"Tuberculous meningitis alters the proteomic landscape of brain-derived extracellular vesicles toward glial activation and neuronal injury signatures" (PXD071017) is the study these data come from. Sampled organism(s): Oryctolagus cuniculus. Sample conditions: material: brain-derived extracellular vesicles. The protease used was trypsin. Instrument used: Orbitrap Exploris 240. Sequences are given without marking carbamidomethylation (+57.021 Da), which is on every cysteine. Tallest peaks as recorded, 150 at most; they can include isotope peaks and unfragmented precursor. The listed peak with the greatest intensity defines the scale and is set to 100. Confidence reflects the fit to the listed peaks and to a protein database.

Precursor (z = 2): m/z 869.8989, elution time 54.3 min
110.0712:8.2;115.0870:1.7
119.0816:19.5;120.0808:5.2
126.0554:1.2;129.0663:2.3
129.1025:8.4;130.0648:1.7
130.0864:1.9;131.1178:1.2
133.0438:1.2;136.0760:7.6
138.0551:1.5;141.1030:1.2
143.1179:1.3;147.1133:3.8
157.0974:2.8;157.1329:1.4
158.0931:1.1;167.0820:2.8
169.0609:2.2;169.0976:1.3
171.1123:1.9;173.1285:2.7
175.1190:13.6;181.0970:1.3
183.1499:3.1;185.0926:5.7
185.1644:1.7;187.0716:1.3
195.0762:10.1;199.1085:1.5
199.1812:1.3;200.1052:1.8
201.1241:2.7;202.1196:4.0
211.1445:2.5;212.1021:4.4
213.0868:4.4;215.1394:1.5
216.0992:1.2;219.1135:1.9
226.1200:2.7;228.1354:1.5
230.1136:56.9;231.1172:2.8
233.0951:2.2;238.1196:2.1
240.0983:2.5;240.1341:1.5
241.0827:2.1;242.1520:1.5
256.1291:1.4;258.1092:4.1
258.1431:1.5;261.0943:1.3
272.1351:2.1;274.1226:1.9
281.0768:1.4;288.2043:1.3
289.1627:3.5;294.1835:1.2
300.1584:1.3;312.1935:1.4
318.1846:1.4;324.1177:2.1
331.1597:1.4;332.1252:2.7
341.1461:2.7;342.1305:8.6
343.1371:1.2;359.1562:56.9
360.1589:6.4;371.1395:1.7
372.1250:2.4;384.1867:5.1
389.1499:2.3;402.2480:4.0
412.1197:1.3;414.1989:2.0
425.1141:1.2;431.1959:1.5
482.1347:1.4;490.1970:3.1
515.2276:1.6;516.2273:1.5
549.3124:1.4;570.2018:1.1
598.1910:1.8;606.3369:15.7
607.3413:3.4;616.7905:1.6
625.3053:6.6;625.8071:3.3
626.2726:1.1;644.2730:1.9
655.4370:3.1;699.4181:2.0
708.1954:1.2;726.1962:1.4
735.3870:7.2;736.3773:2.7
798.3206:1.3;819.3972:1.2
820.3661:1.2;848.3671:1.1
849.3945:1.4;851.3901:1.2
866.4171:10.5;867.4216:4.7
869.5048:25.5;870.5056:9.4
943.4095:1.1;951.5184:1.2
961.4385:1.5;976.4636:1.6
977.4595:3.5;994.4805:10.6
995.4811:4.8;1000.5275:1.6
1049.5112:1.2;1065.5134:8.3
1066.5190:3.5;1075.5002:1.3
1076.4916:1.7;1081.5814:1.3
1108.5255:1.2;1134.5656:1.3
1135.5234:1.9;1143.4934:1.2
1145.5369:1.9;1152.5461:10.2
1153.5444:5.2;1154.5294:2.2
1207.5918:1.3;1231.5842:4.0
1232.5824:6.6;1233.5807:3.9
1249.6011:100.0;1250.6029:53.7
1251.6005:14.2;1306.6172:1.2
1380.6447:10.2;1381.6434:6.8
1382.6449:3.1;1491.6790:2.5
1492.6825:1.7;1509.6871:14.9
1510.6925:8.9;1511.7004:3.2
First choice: TQEMPSAQMEGFLNR
Match confidence: secure
Monoisotopic mass: 1737.7814 Da; Matched intensity: 72%; Bonds covered: 13 of 14; Species: Oryctolagus cuniculus; Precursor neutral mass: 1737.783 Da; Residues whose order the peaks leave open: T1-Q2
Peak assignments:
y1+	175.1190
y2+	289.1627
y3+	402.2480
y4+	549.3124
y5+	606.3369
y6+	735.3870
y7+	866.4171
y8+	994.4805
y9+	1065.5134
y10+	1152.5461
y11+	1249.6011
y11++	625.3053
y12+	1380.6447
y13+	1509.6871
b2+	230.1136
b3+	359.1562
b4+	490.1970
y1-NH3+	158.0931
y2-NH3+	272.1351
y7-NH3+	849.3945
y8-H2O+	976.4636
y8-NH3+	977.4595
y10-NH3+	1135.5234
y11-H2O+	1231.5842
y11-NH3+	1232.5824
y11-NH3++	616.7905
y13-H2O+	1491.6790
b2-H2O+	212.1021
b2-NH3+	213.0868
b3-H2O+	341.1461
b3-NH3+	342.1305
a2+	202.1196
a3+	331.1597
int. PS-CO	157.0974
int. PS-H2O	167.0820
int. EG-H2O	169.0609
int. PS	185.0926
int. EG	187.0716
int. AQ	200.1052
int. LN	228.1354
int. PSA-H2O	238.1196
int. QE-H2O	240.0983
int. PSA	256.1291
int. QE	258.1092
int. QEM-H2O	371.1395
int. PSAQ	384.1867
int. QEM	389.1499
int. PSAQM	515.2276
int. PSAQME	644.2730
F immonium	120.0808
b2+ iso1	231.1172
b3-NH3+ iso1	343.1371
b3+ iso1	360.1589
y5+ iso1	607.3413
y11++ iso1	625.8071
y7+ iso1	867.4216
y8+ iso1	995.4811
y9+ iso1	1066.5190
y10+ iso1	1153.5444
y11-NH3+ iso1	1233.5807
y11+ iso1	1250.6029
y11+ iso2	1251.6005
y12+ iso1	1381.6434
y12+ iso2	1382.6449
y13-H2O+ iso1	1492.6825
y13+ iso1	1510.6925
y13+ iso2	1511.7004